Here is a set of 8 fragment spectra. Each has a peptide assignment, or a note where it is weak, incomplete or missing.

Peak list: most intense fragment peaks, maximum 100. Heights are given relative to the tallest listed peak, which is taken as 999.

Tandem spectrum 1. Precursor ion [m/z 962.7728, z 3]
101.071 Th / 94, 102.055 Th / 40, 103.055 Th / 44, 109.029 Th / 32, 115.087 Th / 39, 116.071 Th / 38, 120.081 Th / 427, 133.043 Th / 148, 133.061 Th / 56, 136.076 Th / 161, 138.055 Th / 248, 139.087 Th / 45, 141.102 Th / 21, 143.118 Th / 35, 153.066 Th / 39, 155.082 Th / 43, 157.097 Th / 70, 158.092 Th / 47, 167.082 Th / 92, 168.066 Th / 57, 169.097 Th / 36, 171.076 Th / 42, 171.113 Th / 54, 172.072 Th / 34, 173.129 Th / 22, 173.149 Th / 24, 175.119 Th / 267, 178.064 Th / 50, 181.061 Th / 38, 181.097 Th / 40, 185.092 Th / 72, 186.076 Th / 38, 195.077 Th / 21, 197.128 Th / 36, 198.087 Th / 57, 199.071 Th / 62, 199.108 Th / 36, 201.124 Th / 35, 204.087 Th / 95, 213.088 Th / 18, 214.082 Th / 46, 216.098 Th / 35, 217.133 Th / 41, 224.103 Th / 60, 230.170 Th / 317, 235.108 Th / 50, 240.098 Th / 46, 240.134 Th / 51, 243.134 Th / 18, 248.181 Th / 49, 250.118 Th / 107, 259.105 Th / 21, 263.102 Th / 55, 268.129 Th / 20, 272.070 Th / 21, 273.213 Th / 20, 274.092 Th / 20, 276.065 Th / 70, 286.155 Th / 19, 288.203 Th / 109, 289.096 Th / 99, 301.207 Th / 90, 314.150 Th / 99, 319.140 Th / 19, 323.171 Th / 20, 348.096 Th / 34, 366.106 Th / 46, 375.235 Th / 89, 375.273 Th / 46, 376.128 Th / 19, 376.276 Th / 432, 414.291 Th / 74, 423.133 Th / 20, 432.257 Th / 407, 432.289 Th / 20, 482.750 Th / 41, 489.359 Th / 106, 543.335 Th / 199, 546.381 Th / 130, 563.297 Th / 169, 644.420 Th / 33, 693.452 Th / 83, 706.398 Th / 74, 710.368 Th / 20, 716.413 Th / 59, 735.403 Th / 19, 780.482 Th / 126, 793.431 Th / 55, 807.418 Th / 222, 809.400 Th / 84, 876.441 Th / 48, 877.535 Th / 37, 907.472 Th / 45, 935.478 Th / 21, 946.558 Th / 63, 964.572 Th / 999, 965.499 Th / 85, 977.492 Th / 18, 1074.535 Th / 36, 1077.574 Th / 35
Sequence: (+229.16)-ALEYSNGIFDC(+57.02)QSPTS(+79.97)PFMGSLR
Match probability: 0.95
Fragment matches: {"y1": 175.119, "y2": 288.203, "y3": 375.235, "y4": 432.257, "y5": 563.297, "y6": 710.368, "y7": 807.418, "b1": 301.207, "b2": 414.291, "b3": 543.335, "b4": 706.398, "b5": 793.431, "b6": 907.472, "b8": 1077.574, "y1-NH3": 158.092, "y8-H3PO4": 876.441, "y9-H3PO4": 977.492, "y10-H3PO4": 1074.535, "a1": 273.213, "internal SNG": 259.105, "internal PTS(+79.97)-H2O": 348.096, "internal PTS(+79.97)": 366.106, "internal C(+57.02)QS": 376.128, "internal FDC(+57.02)": 423.133, "immonium Q": 101.071, "immonium E": 102.055, "immonium F": 120.081, "immonium C(cam)": 133.043, "immonium Y": 136.076, "tag ion": 230.170}

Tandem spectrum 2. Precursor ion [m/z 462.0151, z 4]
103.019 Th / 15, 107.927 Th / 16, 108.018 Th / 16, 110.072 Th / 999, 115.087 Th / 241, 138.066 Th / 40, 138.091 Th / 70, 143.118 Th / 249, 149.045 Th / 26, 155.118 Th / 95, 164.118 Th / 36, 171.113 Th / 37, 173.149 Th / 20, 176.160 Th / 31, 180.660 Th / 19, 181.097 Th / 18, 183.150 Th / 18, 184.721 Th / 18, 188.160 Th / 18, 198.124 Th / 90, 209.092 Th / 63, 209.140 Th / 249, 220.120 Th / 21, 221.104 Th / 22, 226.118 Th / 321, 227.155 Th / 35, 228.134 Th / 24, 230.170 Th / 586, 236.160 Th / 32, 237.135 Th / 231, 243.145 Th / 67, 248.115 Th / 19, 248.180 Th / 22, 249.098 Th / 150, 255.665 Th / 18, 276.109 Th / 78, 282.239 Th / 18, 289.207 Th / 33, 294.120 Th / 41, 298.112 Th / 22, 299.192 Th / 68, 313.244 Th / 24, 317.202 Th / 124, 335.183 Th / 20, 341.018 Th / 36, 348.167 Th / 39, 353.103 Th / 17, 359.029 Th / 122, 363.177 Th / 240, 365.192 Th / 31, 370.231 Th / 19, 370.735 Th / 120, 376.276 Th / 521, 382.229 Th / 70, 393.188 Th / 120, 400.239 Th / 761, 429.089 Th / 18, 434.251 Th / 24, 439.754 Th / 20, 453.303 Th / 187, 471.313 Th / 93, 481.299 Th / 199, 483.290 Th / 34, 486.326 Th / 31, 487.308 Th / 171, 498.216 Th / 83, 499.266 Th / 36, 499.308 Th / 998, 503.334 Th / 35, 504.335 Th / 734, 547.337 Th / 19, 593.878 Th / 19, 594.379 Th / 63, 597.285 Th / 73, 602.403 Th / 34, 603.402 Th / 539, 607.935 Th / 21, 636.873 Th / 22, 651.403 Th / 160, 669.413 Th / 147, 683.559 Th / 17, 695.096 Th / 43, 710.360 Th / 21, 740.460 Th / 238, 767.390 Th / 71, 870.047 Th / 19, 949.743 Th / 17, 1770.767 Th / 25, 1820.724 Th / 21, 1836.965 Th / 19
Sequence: (+229.16)-ST(+79.97)VLGLPQHVQK(+229.16)
Match probability: 0.90
Lower-ranked matches: (+229.16)-S(+79.97)TVLGLPQHVQK(+229.16) - 0.10
Fragment matches, taking the likeliest candidate: {"y1": 376.276, "y2": 504.335, "y3": 603.402, "y4": 740.460, "y4++": 370.735, "y6++": 483.290, "b1": 317.202, "b2": 498.216, "b3": 597.285, "b5": 767.390, "y2-H2O": 486.326, "y2-NH3": 487.308, "b2-H3PO4": 400.239, "b3-H3PO4": 499.308, "b5-H3PO4": 669.413, "a1": 289.207, "internal LG-CO": 143.118, "internal LG": 171.113, "internal PQ-CO": 198.124, "internal HV-CO": 209.140, "internal PQ": 226.118, "internal VQ": 228.134, "internal HV": 237.135, "internal PQH": 363.177, "internal QHV": 365.192, "immonium H": 110.072, "tag ion": 230.170}

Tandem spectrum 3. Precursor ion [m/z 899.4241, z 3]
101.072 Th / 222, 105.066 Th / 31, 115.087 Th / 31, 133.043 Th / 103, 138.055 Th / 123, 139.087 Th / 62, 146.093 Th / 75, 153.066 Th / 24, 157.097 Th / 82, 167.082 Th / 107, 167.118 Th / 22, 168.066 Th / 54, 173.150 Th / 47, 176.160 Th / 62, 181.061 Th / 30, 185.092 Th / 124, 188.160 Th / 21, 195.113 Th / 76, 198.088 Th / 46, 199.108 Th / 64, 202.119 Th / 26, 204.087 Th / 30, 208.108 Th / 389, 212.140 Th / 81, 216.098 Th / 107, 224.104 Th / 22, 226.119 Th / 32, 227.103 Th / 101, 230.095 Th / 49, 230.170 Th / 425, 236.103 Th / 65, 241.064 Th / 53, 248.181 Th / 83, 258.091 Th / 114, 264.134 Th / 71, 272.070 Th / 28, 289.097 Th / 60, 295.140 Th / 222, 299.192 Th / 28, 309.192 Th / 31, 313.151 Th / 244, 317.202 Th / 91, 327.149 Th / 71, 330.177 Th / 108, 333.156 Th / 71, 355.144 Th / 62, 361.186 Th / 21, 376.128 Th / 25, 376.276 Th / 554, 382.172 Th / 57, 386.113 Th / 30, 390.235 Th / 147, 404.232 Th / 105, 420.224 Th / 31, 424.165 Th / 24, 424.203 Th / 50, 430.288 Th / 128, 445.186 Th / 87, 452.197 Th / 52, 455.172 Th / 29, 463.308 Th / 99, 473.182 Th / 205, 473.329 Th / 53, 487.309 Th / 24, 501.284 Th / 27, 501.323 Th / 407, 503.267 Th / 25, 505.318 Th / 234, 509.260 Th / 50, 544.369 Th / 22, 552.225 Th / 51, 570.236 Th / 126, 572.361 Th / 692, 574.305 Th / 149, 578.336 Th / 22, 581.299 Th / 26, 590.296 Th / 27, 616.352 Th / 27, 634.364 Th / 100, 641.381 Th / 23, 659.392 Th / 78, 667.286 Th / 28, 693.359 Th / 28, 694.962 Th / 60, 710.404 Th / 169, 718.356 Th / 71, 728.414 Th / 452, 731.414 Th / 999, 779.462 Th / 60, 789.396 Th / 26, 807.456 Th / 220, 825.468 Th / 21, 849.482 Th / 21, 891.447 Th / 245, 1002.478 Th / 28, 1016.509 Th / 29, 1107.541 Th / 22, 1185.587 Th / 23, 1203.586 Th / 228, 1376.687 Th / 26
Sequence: unknown

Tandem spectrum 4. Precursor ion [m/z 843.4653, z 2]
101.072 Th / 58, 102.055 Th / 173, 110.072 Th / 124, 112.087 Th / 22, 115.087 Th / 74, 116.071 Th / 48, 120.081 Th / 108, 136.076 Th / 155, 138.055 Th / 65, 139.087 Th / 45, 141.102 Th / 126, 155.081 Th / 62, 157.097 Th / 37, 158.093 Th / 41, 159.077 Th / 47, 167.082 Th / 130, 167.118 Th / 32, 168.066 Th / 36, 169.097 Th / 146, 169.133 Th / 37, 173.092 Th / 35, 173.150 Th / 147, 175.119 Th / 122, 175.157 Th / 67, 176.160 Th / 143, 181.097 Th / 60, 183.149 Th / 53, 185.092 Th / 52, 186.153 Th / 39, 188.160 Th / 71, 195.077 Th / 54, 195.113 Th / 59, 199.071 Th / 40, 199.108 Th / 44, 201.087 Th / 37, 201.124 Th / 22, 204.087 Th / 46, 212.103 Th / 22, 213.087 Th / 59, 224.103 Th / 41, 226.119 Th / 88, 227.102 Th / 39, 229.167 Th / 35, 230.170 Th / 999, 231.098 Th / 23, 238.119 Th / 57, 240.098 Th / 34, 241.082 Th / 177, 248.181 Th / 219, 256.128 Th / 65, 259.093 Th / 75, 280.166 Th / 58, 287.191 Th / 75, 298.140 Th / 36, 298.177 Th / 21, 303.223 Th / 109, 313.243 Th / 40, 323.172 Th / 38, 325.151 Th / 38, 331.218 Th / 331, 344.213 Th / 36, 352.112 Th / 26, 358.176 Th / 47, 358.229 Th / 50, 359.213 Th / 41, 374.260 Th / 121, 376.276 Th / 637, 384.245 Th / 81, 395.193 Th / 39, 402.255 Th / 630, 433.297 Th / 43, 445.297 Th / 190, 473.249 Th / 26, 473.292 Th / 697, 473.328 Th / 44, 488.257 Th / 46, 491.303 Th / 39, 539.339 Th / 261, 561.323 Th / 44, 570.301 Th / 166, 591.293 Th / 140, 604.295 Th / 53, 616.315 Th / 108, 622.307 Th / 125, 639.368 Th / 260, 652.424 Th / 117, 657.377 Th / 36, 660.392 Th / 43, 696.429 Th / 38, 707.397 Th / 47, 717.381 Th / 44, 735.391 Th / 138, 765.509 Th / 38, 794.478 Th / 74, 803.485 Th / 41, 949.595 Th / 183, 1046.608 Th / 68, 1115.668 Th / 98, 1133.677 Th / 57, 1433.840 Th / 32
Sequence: (+229.16)-TAAPS(+79.97)PSLLYK(+229.16)
Match probability: 0.98
Fragment matches: {"y1": 376.276, "y2": 539.339, "y3": 652.424, "y4": 765.509, "y6": 949.595, "b1": 331.218, "b2": 402.255, "b3": 473.292, "y8-H3PO4": 1115.668, "b2-H2O": 384.245, "b5-H3PO4": 639.368, "a1": 303.223, "a2": 374.260, "a3": 445.297, "precursor-H3PO4++": 794.478, "internal PSL-H2O": 280.166, "internal PSL": 298.177, "immonium Y": 136.076, "tag ion": 230.170}

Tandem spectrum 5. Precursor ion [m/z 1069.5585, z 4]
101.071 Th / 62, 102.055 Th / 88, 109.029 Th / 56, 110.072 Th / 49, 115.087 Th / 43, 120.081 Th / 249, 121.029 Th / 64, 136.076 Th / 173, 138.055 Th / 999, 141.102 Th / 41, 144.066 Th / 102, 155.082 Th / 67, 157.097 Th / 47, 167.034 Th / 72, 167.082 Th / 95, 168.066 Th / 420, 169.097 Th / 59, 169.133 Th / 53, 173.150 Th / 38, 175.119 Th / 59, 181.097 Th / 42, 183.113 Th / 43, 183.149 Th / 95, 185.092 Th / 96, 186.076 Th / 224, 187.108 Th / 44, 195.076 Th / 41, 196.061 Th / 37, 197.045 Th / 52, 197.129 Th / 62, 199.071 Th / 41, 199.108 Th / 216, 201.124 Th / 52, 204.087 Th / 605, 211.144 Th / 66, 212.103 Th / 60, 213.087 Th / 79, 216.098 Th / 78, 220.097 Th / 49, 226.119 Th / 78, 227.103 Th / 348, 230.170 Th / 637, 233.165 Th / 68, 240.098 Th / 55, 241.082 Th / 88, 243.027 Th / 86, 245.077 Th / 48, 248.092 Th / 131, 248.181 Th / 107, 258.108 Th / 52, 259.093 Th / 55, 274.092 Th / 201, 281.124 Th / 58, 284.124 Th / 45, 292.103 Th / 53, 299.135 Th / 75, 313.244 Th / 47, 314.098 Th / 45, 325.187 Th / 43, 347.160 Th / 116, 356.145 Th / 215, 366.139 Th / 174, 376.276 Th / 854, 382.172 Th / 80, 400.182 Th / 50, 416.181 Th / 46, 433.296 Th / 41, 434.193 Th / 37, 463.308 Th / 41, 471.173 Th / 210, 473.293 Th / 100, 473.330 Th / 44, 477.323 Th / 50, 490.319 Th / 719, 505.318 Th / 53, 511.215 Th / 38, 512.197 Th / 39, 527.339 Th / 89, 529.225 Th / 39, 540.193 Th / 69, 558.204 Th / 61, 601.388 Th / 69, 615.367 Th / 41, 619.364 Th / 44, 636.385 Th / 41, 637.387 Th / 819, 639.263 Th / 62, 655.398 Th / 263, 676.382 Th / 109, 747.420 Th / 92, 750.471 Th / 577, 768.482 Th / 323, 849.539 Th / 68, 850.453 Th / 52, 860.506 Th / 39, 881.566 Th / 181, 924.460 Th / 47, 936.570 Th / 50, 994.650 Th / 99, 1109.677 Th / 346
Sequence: unidentified

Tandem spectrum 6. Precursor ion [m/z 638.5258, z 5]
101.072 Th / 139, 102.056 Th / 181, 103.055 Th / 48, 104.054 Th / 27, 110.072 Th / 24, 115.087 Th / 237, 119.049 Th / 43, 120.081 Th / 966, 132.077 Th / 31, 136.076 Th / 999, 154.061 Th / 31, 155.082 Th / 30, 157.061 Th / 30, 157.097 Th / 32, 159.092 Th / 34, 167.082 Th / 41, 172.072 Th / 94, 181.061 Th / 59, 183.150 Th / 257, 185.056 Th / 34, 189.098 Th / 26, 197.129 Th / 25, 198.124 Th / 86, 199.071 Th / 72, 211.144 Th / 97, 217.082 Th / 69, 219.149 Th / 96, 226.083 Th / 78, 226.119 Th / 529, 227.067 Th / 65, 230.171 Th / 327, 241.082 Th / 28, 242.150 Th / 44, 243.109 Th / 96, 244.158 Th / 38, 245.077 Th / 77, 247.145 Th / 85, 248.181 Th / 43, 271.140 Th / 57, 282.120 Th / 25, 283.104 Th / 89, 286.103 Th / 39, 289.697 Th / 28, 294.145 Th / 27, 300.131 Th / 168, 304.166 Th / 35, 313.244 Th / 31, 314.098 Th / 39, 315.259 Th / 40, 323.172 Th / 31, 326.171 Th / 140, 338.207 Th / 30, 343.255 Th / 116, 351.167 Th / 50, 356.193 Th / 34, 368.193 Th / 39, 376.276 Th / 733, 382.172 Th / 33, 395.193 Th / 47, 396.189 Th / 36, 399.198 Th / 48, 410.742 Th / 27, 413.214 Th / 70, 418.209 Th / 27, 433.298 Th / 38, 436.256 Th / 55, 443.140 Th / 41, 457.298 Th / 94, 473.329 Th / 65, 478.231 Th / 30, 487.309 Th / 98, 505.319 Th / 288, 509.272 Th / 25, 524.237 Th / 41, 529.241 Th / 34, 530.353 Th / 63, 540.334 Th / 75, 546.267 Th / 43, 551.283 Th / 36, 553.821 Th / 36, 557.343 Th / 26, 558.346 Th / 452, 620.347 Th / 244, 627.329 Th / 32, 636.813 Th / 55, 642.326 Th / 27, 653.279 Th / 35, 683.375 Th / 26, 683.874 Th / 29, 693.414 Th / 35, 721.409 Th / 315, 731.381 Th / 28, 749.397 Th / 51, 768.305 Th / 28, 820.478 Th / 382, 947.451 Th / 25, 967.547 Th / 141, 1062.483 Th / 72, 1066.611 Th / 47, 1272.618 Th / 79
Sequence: (+229.16)-INTYVFVGNQLIPQPLDS(+79.97)EEDEK(+229.16) with an M+2 precursor
Match probability: 0.95
Fragment matches: {"y1": 376.276, "y2": 505.319, "y3": 620.347, "b1": 343.255, "b2": 457.298, "b3": 558.346, "b4": 721.409, "b5": 820.478, "b6": 967.547, "b7": 1066.611, "y2-H2O": 487.309, "y2-H2O++": 244.158, "y4-H2O": 731.381, "y6-H3PO4": 947.451, "y7-H3PO4": 1062.483, "y9-H3PO4": 1272.618, "y9-H3PO4++": 636.813, "b3-H2O": 540.334, "a1": 315.259, "a3": 530.353, "a4": 693.414, "internal VG": 157.097, "internal GN": 172.072, "internal IP-CO": 183.150, "internal PQ-CO": 198.124, "internal IP": 211.144, "internal ED-CO": 217.082, "internal VF-CO": 219.149, "internal PQ": 226.119, "internal ED-H2O": 227.067, "internal QL": 242.150, "internal NQ": 243.109, "internal ED": 245.077, "internal VF": 247.145, "internal VGN": 271.140, "internal GNQ": 300.131, "internal FVG": 304.166, "internal PQP": 323.172, "internal PLD": 326.171, "internal NQL": 356.193, "internal VGNQ": 399.198, "internal GNQL": 413.214, "internal FVGN": 418.209, "internal IPQP": 436.256, "internal NTYV": 478.231, "internal YVFV": 509.272, "internal PQPLD": 551.283, "immonium Q": 101.072, "immonium E": 102.056, "immonium F": 120.081, "immonium Y": 136.076, "tag ion": 230.171}

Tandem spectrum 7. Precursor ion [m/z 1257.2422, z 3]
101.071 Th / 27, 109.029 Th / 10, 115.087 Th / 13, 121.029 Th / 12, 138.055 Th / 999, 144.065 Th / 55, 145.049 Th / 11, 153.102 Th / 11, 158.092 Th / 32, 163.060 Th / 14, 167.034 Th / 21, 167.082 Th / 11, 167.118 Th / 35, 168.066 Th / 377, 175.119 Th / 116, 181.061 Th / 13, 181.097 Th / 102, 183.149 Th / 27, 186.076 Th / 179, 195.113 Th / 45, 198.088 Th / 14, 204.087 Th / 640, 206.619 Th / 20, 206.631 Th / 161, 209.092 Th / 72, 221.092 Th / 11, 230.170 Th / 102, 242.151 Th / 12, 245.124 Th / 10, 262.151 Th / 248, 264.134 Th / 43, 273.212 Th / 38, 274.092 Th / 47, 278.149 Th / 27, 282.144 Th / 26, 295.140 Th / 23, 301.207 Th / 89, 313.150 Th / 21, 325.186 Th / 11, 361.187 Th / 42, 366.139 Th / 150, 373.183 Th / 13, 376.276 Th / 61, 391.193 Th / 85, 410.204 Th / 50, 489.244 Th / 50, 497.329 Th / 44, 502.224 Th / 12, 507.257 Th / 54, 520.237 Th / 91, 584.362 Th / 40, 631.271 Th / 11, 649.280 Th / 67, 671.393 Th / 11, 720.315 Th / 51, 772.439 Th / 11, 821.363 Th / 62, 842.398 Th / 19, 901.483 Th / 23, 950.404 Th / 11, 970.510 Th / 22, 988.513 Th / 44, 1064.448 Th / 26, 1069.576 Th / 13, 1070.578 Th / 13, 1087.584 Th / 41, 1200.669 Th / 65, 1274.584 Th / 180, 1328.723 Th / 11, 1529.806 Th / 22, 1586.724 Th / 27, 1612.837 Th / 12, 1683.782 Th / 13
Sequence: no peptide assigned

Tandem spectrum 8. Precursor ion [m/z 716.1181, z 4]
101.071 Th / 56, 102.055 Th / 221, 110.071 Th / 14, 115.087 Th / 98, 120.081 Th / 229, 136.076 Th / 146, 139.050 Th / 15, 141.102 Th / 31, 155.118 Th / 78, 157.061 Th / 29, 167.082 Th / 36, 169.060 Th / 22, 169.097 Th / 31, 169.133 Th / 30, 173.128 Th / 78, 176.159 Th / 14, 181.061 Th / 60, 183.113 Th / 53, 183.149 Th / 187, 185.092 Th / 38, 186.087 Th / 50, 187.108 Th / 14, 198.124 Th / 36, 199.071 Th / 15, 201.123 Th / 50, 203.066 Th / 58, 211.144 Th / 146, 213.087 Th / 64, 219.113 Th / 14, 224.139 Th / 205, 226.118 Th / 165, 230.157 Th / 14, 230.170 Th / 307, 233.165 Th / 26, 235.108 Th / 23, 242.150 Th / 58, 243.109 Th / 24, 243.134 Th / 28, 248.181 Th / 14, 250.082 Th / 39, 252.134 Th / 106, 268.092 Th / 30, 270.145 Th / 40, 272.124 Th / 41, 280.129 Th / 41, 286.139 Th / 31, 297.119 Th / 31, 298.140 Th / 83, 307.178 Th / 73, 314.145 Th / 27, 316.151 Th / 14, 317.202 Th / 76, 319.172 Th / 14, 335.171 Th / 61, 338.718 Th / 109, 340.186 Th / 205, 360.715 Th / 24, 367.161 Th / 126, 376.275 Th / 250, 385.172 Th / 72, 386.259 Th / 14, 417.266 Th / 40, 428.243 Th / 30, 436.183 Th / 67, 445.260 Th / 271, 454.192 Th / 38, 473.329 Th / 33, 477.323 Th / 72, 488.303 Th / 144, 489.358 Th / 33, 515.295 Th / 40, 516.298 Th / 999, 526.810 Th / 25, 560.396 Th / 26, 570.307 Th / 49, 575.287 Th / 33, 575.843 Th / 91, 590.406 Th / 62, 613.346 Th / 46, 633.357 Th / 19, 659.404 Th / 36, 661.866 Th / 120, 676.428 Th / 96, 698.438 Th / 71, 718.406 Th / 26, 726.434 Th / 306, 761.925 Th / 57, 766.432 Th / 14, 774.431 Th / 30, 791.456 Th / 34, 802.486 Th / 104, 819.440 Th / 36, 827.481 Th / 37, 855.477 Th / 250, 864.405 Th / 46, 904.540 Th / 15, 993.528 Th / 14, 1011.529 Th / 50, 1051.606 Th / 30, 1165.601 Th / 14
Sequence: no confident match

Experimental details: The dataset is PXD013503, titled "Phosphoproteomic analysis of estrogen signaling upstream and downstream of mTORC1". Sample source (organism): Homo sapiens. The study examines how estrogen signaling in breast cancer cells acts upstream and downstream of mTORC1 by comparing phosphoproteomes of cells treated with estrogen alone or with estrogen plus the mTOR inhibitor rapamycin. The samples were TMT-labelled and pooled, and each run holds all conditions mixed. The mass spectrometer was Q Exactive.